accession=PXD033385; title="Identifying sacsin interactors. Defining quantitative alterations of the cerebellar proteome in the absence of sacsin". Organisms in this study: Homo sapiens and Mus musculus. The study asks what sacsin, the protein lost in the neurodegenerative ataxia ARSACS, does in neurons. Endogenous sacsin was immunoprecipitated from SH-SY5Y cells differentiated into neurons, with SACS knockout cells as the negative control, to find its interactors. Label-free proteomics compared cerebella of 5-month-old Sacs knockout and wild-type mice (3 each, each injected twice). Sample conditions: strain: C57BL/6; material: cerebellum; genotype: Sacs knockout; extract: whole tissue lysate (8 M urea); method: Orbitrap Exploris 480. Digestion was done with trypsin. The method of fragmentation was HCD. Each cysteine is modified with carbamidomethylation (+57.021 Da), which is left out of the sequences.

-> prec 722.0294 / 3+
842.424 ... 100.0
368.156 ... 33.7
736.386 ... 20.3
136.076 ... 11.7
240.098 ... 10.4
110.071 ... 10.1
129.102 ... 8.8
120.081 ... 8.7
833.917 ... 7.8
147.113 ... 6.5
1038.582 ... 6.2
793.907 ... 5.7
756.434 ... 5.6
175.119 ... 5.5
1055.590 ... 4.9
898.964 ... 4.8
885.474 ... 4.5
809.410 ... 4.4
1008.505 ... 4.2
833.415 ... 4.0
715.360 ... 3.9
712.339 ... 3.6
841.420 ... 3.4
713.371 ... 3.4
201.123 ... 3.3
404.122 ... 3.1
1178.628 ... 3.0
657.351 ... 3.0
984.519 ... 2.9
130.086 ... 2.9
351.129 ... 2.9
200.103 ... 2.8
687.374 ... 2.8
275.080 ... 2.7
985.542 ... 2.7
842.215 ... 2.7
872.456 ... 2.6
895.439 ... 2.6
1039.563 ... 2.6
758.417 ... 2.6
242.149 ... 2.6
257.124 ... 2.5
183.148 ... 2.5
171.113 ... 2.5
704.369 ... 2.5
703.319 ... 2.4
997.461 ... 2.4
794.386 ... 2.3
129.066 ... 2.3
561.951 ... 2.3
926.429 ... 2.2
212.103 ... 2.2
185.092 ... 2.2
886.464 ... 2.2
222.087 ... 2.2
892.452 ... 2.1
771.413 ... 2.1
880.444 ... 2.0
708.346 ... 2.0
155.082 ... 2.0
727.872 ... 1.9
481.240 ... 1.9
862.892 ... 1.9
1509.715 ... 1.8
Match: [Gln->pyro-Glu]-QQQLPDGTGRDLNAAEALQR
Reliability: near certain
Calculated monoisotopic mass: 2163.0669 Da
Precursor mass error: -0.2 ppm
Explained intensity: 58%
Observed mass: 2163.066 Da
Explained peaks: 175.119 [y1] | 212.103 [a2] | 222.087 [b2-H2O] | 240.098 [b2] | 242.149 [QL internal] | 257.124 [QQ internal] | 351.129 [b3-NH3] | 368.156 [b3] | 481.240 [b4] | 657.351 [y12++] | 687.374 [y6] | 727.872 [y14-NH3++] | 736.386 [y14++] | 758.417 [y7] | 793.907 [y15++] | 833.415 [y16-H2O++] | 833.917 [y16-NH3++] | 842.424 [y16++] | 872.456 [y8] | 898.964 [y17++] | 985.542 [y9]